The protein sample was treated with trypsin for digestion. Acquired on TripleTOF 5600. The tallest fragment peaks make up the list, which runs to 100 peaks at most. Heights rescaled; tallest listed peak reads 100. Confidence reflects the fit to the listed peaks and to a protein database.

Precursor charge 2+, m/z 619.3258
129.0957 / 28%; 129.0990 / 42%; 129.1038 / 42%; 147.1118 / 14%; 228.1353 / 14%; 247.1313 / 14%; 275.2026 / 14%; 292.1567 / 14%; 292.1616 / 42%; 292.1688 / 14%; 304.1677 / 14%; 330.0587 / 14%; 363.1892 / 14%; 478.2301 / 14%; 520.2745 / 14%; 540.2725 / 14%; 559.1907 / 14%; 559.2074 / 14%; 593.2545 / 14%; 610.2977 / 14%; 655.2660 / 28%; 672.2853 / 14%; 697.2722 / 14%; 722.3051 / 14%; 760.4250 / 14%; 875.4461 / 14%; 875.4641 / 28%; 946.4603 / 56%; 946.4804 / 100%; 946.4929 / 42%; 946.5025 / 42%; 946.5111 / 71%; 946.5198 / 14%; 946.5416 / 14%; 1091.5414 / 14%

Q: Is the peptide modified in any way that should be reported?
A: Negative.

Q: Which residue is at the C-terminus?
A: K, lysine.

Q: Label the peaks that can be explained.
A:
147.1118,y1 +K
275.2026,y2 +K
760.4250,y6
875.4461,y7 +D
946.4804,y8 +A
292.1688,b2 +YK
478.2301,b4 +AD
593.2545,b5 +D
722.3051,b6 +E
1091.5414,b9 +QLK
129.1038,y1-H2O

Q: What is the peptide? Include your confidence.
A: YKADDEQLKK
Confidence: 0.99

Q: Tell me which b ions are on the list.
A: b2, b4, b5, b6 and b9.

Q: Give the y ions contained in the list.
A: y1, y2, y6, y7 and y8.

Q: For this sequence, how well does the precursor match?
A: Calculated m/z: 619.3248; error: +1.6 ppm.

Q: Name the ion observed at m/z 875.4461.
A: For m/z 875.4461, the assignment is y7: the last 7 residues (DDEQLKK), charge 1+.